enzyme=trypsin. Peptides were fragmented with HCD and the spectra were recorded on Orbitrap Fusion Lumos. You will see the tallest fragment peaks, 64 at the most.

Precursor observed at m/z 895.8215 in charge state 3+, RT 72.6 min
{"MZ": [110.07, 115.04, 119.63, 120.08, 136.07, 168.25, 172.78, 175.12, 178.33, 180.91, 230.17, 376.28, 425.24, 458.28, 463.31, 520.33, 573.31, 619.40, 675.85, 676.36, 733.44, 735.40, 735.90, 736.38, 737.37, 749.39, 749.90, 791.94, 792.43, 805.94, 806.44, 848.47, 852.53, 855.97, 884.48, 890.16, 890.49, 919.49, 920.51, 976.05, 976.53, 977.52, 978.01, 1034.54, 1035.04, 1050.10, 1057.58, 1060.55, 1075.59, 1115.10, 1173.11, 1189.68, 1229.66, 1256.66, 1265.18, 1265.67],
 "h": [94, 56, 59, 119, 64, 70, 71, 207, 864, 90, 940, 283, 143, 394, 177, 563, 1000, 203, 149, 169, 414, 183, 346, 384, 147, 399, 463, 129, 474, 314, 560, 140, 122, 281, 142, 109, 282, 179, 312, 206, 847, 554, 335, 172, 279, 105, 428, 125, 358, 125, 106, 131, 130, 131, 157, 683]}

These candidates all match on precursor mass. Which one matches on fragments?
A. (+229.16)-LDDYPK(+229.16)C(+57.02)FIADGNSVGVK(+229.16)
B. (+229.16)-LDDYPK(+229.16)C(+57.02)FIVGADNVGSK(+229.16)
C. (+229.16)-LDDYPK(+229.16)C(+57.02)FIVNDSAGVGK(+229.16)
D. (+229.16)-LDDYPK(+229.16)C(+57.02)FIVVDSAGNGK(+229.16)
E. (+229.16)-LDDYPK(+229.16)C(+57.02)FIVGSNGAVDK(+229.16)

(B)
Matched ions (b and y): 8 for A, 15 for B, 9 for C, 9 for D and 10 for E.

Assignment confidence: 0.99
Peak labels:
573.31 → b3+
230.17 → cleaved tag
976.53 → y8+
520.33 → y3+
806.44 → b9++ 13C
749.90 → b8++ 13C
1057.58 → y9-H2O+
733.44 → y5+
749.39 → b8++
458.28 → b2+
736.38 → b4+
1075.59 → y9+
805.94 → b9++
376.28 → y1+
890.49 → precursor-NH3+++ 13C
619.40 → y4+
919.49 → y7+
463.31 → y2+
675.85 → b7++
848.47 → y6+
120.08 → Imm-F
890.16 → precursor-NH3+++
136.07 → Imm-Y